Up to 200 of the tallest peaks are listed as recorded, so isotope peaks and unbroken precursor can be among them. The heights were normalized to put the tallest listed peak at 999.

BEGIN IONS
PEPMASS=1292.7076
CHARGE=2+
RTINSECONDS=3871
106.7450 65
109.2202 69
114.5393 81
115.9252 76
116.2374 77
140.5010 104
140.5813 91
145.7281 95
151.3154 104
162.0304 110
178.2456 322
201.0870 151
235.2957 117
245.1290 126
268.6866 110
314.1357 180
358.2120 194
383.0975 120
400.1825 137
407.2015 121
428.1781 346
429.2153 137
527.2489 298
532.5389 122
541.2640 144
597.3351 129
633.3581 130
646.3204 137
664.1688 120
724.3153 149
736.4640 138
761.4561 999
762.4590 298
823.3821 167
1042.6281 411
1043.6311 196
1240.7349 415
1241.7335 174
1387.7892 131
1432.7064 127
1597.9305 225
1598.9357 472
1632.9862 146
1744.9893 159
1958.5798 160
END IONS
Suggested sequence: GELPTENVFPIFPTPAIPFIGTVK (90%)
PTMs: none
Chemical formula: C125H190N26O33
Residues the ladder does not order: G1-V8, P10-I11, P13-T14, P15-I17, P18-K24
Peak annotations:
y7: 761.4561
y12: 1240.7349
y10: 1042.6281
y7 isotope: 762.4590
y15: 1597.9305
y10 isotope: 1043.6311
FPI internal: 358.2120
y12 isotope: 1241.7335
b8-NH3: 823.3821
y16: 1744.9893
b7-NH3: 724.3153
PTENV internal: 541.2640
y13: 1387.7892

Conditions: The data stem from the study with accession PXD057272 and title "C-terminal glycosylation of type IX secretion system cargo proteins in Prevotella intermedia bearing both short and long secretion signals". The sample originates from Prevotella intermedia ATCC 25611 = DSM 20706. Sample details: strain: ATCC 25611; medium: brain-heart infusion and tryptic soy broth with hemin, vitamin K and cysteine; time: 24 h growth. Protease: trypsin. Recorded on Orbitrap Fusion Lumos.